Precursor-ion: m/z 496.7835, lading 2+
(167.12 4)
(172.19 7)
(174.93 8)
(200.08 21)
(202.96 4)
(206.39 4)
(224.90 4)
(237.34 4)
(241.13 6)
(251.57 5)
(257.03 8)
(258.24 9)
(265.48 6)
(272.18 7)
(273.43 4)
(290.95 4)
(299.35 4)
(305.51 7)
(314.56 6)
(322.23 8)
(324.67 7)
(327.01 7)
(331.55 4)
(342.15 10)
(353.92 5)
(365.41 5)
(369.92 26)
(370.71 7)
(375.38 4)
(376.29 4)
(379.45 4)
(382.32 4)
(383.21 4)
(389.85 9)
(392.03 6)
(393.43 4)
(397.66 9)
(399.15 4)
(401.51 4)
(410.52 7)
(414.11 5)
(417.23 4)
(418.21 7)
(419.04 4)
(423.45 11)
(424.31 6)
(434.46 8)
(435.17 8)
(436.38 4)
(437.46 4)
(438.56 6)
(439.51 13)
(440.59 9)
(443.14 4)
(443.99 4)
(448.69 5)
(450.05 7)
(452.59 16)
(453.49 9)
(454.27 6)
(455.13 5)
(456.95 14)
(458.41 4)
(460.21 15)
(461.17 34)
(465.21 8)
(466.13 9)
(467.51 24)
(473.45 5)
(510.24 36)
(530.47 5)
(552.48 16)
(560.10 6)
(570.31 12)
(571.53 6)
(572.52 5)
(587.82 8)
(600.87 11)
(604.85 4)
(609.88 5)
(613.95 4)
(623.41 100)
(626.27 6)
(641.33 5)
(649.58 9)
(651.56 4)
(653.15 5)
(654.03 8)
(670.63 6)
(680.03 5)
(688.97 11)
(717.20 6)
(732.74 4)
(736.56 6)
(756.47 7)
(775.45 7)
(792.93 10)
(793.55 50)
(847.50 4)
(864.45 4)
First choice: [Carbamidomethyl]-AAGLLSTFR
Confidence: 55%
Could also be: none in contention
Fragment ions: a2 172.19; b2 200.08; b3 257.03; y2 322.23; y3 423.45; b5-H2O 465.21; y4 510.24; b6 570.31; y5 623.41; y7-H2O 775.45; y7 793.55; y8 864.45

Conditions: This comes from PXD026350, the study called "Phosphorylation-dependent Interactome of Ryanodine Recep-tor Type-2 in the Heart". Sampled organism(s): Mus musculus. Digested with trypsin. Tandem mass spectra were obtained on LTQ Orbitrap Discovery by means of CID fragmentation. Fragment masses are of low resolution, good to about 0.5 m/z.